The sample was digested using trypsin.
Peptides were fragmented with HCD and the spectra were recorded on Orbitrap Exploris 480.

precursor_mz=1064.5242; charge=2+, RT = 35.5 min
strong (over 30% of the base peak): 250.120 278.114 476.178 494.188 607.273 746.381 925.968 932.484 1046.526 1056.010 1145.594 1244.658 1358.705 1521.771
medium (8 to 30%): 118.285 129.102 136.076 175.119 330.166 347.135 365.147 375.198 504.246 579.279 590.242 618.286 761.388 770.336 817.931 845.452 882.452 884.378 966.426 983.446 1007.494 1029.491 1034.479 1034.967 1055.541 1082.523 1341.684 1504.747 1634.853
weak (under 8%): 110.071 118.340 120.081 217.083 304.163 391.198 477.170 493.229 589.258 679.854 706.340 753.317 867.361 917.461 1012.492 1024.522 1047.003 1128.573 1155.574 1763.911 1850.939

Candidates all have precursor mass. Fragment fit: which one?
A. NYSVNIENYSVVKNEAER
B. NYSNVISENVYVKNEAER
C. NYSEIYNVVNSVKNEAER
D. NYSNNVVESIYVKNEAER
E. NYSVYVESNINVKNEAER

C, i.e. NYSEIYNVVNSVKNEAER. Matched b and y fragment ions: 14 for A, 14 for B, 30 for C, 14 for D and 14 for E.

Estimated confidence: very high, 99%
Ions assigned: 175.12 = y1 +R | 304.16 = y2 +E | 375.20 = y3 +A | 504.25 = y4 +E | 618.29 = y5 +N | 746.38 = y6 +K | 845.45 = y7 +V | 932.48 = y8 +S | 1046.53 = y9 +N | 1145.59 = y10 +V | 1244.66 = y11 +V | 1358.71 = y12 +N | 679.85 = y12++ | 1521.77 = y13 +Y | 761.39 = y13++ | 1634.85 = y14 +I | 817.93 = y14++ | 1763.91 = y15 +E | 882.45 = y15++ | 1850.94 = y16 +S | 925.97 = y16++ | 1007.49 = y17++ +Y | 278.11 = b2 +NY | 365.15 = b3 +S | 494.19 = b4 +E | 607.27 = b5 +I | 770.34 = b6 +Y | 884.38 = b7 +N | 983.45 = b8 +V | 1082.52 = b9 +V | 1029.49 = y9-NH3 | 1128.57 = y10-NH3 | 1341.68 = y12-NH3 | 1504.75 = y13-NH3 | 917.46 = y16-NH3++ | 347.14 = b3-H2O | 476.18 = b4-H2O | 589.26 = b5-H2O | 590.24 = b5-NH3 | 753.32 = b6-NH3 | 867.36 = b7-NH3 | 966.43 = b8-NH3 | 250.12 = a2 | 579.28 = a5 | 1056.01 = p-NH3++ | 217.08 = int. SE | 330.17 = int. SEI | 391.20 = int. IYN | 493.23 = int. YSEI | 136.08 = Imm-Y